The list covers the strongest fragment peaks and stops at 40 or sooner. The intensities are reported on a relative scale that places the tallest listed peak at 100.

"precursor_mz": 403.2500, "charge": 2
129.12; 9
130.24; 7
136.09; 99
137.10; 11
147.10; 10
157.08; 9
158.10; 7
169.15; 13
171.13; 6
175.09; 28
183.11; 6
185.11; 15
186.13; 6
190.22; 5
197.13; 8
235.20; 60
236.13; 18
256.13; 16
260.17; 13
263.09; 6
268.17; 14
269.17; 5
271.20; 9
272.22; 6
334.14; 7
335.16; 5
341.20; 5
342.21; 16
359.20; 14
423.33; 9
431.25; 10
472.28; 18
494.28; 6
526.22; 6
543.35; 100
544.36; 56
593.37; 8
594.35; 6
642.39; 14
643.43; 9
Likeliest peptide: YVAIAIR 99%
Mods: none; Formula: C38H64N10O9; Precursor mass error: -0.4 ppm; Cleavages seen: 5 of 6; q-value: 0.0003; Order taken from the database: A5-I6
Peak annotations: y(1) +R at 175.09, y(3) +AI at 359.20, y(4) +I at 472.28, y(5) +A at 543.35, y(6) +V at 642.39, b(2) +YV at 263.09, b(3) +A at 334.14, y(1)-H2O at 157.08, y(2)-NH3 at 271.20, y(3)-H2O at 341.20, y(3)-NH3 at 342.21, y(5)-NH3 at 526.22, a(2) at 235.20

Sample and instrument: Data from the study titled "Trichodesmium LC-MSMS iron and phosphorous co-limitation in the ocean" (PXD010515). Sample from Trichodesmium erythraeum IMS101. Protease used: trypsin. Measurements were performed with Orbitrap Fusion as the instrument. Fragment tolerance: 0.5 m/z.